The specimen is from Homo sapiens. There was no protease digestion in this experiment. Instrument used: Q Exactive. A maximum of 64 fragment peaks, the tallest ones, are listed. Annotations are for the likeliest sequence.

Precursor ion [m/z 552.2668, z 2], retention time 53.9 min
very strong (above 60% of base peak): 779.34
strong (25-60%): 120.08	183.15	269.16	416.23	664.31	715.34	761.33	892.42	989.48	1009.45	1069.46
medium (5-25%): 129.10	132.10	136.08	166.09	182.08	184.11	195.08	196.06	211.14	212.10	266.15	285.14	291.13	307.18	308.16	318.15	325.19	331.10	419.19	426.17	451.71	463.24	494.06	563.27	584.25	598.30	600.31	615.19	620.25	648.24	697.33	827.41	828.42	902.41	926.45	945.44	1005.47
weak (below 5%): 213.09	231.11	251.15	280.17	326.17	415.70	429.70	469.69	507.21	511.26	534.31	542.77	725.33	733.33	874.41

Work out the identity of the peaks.
y1	132.10
y2	269.16
y3	416.23
y4	563.27
y5	664.31
y6	779.34
y7	892.42
y8	989.48
b2	212.10
b3	325.19
y2-H2O	251.15
y5-CH4SO	600.31
y6-CH4SO	715.34
y6-H2O	761.33
y7-CH4SO	828.42
y7-H2O	874.41
b2-NH3	195.08
b3-H2O	307.18
b3-NH3	308.16
a2	184.11
internal PI-CO	183.15
internal PI	211.14
internal FH	285.14
internal PID	326.17
immonium F	120.08

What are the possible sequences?
NPIDTM(ox)FHL, 99%

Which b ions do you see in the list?
b2 and b3.

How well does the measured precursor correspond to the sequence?
The error is +6.6 ppm, given a calculated m/z of 552.2631.

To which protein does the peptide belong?
Solute carrier family 35 member C2 (SLC35C2, Q9NQQ7), residues 196 to 204.

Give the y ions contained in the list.
y1, y2, y3, y4, y5, y6, y7 and y8.